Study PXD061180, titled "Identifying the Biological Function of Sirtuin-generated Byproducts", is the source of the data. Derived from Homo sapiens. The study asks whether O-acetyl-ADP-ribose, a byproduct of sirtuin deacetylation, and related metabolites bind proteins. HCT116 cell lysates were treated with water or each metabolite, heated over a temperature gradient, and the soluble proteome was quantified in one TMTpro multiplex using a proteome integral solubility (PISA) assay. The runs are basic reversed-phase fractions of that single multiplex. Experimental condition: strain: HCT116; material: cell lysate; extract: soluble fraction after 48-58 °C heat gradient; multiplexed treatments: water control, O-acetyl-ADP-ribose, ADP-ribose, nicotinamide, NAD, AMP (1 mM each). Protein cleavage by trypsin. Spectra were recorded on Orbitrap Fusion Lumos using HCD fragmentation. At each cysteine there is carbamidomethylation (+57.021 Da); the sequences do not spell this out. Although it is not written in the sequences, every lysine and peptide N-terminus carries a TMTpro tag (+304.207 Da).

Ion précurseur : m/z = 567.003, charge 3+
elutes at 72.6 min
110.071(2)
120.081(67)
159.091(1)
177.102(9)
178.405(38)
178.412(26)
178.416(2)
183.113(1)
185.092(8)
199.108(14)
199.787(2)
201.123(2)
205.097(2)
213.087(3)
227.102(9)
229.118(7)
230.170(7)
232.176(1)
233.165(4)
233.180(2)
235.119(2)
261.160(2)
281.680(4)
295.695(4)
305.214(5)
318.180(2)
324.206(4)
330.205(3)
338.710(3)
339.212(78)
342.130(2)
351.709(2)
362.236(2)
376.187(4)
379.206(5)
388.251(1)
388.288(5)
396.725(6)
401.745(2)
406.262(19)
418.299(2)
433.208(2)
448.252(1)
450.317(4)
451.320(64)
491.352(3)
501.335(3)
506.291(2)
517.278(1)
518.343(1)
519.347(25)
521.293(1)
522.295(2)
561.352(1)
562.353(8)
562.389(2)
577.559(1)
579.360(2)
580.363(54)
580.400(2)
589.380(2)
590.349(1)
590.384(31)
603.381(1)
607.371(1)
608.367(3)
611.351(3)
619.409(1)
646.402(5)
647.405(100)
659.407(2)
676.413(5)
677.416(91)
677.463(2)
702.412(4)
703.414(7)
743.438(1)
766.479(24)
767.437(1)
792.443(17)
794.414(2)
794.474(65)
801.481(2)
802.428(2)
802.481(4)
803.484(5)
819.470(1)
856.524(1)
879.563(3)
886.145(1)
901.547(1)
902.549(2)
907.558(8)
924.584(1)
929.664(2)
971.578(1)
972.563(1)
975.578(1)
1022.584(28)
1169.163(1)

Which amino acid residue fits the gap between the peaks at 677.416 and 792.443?
A gap of 115.027 fits aspartate (D), residue mass 115.027.

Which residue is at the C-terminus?
The residue is lysine (K).

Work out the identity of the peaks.
imm. F at 120.081; int. GF-28 at 177.102; int. DP-28 at 185.092; int. PE-28 at 199.108; int. LD-28 at 201.123; int. GF at 205.097; int. DP at 213.087; int. PE at 227.102; int. LD at 229.118; int. FL-28 at 233.165; int. FL at 261.160; y2-18(2+) at 281.680; cleaved tag at 305.214; int. GFL at 318.180; y3-18(2+) at 330.205; y3(2+) at 339.212; int. DPE at 342.130; int. FLD at 376.187; y4(2+) at 396.725; b1 at 406.262; int. GFLD at 433.208; y1 at 451.320; a2 at 491.352; b2-18 at 501.335; b2 at 519.347; y2-18 at 562.353; a3 at 562.389; y2 at 580.363; b3 at 590.384; a4 at 619.409; b4 at 647.405; y3-18 at 659.407; y3 at 677.416; a5 at 766.479; y4 at 792.443; b5 at 794.474; a6 at 879.563; b6 at 907.558; b7 at 1022.584

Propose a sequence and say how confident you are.
TIAGFLDPEK
Posterior probability: 0.99

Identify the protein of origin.
RNA polymerase II subunit A C-terminal domain phosphatase (CTDP1, Q9Y5B0), residues 255 to 264.

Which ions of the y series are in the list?
y1, y2, y3 and y4.